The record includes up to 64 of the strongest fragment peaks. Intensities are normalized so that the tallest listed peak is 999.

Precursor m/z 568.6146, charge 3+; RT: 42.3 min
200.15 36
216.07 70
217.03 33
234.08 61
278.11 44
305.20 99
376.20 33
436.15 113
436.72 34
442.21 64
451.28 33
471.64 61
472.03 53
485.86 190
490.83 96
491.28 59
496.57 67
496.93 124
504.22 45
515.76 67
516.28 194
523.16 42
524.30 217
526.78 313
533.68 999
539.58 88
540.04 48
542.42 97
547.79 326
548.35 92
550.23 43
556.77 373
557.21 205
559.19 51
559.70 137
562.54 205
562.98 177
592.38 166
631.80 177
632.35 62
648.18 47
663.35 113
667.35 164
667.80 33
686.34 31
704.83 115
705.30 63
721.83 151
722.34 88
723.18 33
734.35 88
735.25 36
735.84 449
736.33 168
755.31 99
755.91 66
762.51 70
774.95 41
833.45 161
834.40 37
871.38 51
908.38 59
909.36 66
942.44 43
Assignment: (tmtpro)-TADAVAHYEAHQS
Posterior probability: 99%
Chemical formula: C67[13C]7H111N19[15N]2O25
Calculated monoisotopic mass: 1702.8236 Da
Backbone bonds with an ion: 9 of 12
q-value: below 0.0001
Protein: Putative DNA-binding protein (KY5_4075c, A0A291QCA2)
Position in protein: 170-182
Precursor neutral mass: 1702.822 Da
Labelled peaks:
200.15 36 none
216.07 70 y2-18
217.03 33 none
234.08 61 y2
278.11 44 none
305.20 99 none
376.20 33 none
436.15 113 y7^2+
436.72 34 none
442.21 64 y4
451.28 33 none
471.64 61 y8^2+
472.03 53 none
485.86 190 b7^2+
490.83 96 none
491.28 59 none
496.57 67 none
496.93 124 none
504.22 45 none
515.76 67 none
516.28 194 none
523.16 42 none
524.30 217 none
526.78 313 none
533.68 999 b12^3+
539.58 88 none
540.04 48 none
542.42 97 none
547.79 326 y10-18^2+
548.35 92 none
550.23 43 none
556.77 373 y10^2+
557.21 205 none
559.19 51 none
559.70 137 none
562.54 205 none
562.98 177 prec-18^3+
592.38 166 b3
631.80 177 b9^2+
632.35 62 none
648.18 47 none
663.35 113 b4
667.35 164 b10^2+
667.80 33 none
686.34 31 none
704.83 115 none
705.30 63 none
721.83 151 none
722.34 88 none
723.18 33 none
734.35 88 y6
735.25 36 y6 isotope
735.84 449 b11^2+
736.33 168 none
755.31 99 none
755.91 66 none
762.51 70 b5
774.95 41 none
833.45 161 b6
834.40 37 b6 isotope
871.38 51 y7
908.38 59 none
909.36 66 none
942.44 43 y8

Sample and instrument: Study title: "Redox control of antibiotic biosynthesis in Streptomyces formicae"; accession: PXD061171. Biological source: Streptomyces formicae. Sample details: material: whole-cell biomass; medium: SFM agar; time: 5 days growth. The proteins had been digested by trypsin. Spectra were recorded on Orbitrap Eclipse using CID fragmentation. Fragment m/z values are accurate only to about 0.5.